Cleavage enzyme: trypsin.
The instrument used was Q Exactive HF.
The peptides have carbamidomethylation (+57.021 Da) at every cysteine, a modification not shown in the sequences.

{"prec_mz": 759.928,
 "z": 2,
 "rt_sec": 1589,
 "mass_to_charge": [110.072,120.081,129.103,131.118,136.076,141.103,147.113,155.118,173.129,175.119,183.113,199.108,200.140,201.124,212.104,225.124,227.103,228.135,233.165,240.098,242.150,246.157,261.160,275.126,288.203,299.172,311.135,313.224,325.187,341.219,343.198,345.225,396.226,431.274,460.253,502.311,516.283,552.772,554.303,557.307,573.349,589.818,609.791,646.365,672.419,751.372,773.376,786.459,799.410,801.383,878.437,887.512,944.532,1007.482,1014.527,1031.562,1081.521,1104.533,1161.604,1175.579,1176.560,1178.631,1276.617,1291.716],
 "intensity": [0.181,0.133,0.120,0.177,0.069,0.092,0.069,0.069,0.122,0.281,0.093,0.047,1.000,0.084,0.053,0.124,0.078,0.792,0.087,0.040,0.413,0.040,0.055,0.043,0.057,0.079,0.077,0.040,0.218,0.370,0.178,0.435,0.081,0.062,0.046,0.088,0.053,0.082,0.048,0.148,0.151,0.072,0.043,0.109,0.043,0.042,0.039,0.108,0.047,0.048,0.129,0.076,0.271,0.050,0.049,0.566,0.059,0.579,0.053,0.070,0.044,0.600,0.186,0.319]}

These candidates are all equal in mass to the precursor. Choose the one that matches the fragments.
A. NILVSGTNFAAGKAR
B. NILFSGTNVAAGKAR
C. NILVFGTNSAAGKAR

B: NILFSGTNVAAGKAR.

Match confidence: high
Labelled peaks:
* 175.12 = y1
* 246.16 = y2
* 431.27 = y4
* 502.31 = y5
* 573.35 = y6
* 672.42 = y7
* 786.46 = y8
* 887.51 = y9
* 944.53 = y10
* 1031.56 = y11
* 516.28 = y11++
* 1178.63 = y12
* 589.82 = y12++
* 1291.72 = y13
* 646.37 = y13++
* 228.14 = b2
* 341.22 = b3
* 1014.53 = y11-NH3
* 1161.60 = y12-NH3
* 557.31 = b5-H2O
* 200.14 = a2
* 313.22 = a3
* 233.17 = internal LF-CO
* 242.15 = internal VAA
* 261.16 = internal LF
* 299.17 = internal VAAG
* 120.08 = Imm-F